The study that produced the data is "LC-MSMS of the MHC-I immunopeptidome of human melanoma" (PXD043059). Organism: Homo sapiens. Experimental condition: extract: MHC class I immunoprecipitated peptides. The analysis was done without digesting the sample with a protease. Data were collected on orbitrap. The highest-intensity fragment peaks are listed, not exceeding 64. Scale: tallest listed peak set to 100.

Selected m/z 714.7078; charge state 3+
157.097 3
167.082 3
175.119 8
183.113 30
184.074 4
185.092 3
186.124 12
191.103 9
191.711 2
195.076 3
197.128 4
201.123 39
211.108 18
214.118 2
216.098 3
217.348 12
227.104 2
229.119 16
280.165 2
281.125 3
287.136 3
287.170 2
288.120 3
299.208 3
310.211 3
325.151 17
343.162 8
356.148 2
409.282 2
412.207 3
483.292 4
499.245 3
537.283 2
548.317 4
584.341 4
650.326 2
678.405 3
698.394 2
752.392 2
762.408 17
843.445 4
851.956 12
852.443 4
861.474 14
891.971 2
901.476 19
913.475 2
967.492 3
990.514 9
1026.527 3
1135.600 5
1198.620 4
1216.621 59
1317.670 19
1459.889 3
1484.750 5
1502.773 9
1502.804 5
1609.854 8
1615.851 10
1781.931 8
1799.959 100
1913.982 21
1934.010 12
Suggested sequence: EVNPSLGKTPEEVTRTVNTA
Assignment confidence: confident
Theoretical neutral mass: 2141.0964 Da; Backbone bonds with an ion: 11 of 19; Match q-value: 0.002; From protein: Arginase-1 (ARG1, P05089); Residues: 277-296; Precursor neutral mass: 2141.102 Da; Residues the ladder does not order: E1-V2, G7-K8, P10-E11, T14-N18, T19-A20
Peaks accounted for: 157.097 is internal PS-CO, 167.082 is internal PS-H2O, 185.092 is internal PS, 186.124 is internal GK, 191.103 is y2, 201.123 is a2, 211.108 is b2-H2O, 214.118 is internal VN, 216.098 is internal NT, 227.104 is internal PE, 229.119 is b2, 287.136 is y3-H2O, 287.170 is internal GKT, 288.120 is y3-NH3, 299.208 is internal LGK, 325.151 is b3-H2O, 343.162 is b3, 356.148 is internal PEE, 483.292 is internal PSLGK, 584.341 is internal PSLGKT, 650.326 is y12-H2O++, 762.408 is y7, 843.445 is y16-NH3++, 851.956 is y16++, 861.474 is y8, 891.971 is y17-NH3++, 967.492 is b18-H2O++, 990.514 is y9, 1198.620 is y11-H2O, 1216.621 is y11, 1317.670 is y12, 1484.750 is y14-H2O, 1502.773 is y14, 1615.851 is y15, 1781.931 is y17-H2O, 1799.959 is y17, 1913.982 is y18, 1934.010 is b18-H2O